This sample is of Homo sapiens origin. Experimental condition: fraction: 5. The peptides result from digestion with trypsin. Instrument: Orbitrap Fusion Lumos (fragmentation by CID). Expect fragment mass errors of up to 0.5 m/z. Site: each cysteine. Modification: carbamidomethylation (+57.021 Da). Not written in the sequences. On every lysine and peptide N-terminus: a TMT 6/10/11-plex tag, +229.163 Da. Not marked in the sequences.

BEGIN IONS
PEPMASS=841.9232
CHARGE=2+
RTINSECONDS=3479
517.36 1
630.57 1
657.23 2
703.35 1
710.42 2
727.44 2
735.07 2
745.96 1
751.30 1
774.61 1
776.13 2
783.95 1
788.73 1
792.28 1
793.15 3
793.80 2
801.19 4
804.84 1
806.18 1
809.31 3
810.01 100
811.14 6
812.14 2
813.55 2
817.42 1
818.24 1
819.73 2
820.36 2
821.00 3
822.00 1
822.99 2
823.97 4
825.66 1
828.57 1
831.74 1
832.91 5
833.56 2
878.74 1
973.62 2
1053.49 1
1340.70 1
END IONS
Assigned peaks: 832.91 is p-H2O^2
Best match: ISSLGSQAM[+15.9949]QMER - 0.45 or ISSLGSQAMQM[+15.9949]ER - 0.45